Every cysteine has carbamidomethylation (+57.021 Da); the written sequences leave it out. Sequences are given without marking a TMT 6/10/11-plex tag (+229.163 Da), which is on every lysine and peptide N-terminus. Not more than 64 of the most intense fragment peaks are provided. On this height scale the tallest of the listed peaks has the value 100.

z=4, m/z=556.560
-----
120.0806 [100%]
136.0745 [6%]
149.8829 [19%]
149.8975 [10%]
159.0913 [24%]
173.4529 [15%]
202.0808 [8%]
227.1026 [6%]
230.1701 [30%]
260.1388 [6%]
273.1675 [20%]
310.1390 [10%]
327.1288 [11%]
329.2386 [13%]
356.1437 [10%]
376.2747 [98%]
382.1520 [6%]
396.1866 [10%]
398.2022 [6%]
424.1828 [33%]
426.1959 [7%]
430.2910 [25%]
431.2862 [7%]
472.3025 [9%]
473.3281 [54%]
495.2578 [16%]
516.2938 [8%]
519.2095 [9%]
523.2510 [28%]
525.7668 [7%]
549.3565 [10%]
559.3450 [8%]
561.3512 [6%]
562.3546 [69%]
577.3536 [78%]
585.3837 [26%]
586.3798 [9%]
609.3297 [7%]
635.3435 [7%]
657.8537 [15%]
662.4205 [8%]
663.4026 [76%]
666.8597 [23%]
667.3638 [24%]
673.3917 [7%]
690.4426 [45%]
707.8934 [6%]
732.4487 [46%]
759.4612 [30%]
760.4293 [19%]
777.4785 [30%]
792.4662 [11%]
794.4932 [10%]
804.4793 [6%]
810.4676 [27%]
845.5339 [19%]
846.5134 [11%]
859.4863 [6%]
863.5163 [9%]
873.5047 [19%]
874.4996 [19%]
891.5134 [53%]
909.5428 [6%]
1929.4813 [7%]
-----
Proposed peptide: VTFISNPPDNVFTWK
Reliability: secure, 99%
Chemical formula: C100[13C]8H161N21[15N]2O27
Matched intensity: 70%
Bond coverage: 11 of 14
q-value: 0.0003
Ions assigned: 120.0806 -> immonium F | 376.2747 -> y1 | 577.3536 -> b3 | 663.4026 -> y3 | 562.3546 -> y2 | 891.5134 -> b6 | 690.4426 -> b4 | 424.1828 -> internal NPPD | 759.4612 -> b5-H2O | 777.4785 -> b5 | 230.1701 -> intact tag | 523.2510 -> internal PPDNV | 810.4676 -> y4 | 430.2910 -> b2 | 667.3638 -> y9++ isotope | 159.0913 -> immonium W | 666.8597 -> y9++ | 273.1675 -> y2-NH3++ | 873.5047 -> b6-H2O | 657.8537 -> y9-H2O++ | 329.2386 -> b1 | 327.1288 -> internal PDN | 792.4662 -> y4-H2O | 310.1390 -> internal PPD | 549.3565 -> a3 | 396.1866 -> internal SNPP | 863.5163 -> a6 | 202.0808 -> internal SN | 559.3450 -> b3-H2O | 426.1959 -> internal PDNV | 609.3297 -> y8-H2O++ | 909.5428 -> y5

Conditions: Sample origin: Arabidopsis thaliana. Experimental condition: material: seedling. Digest: trypsin. Setup: Q Exactive, HCD.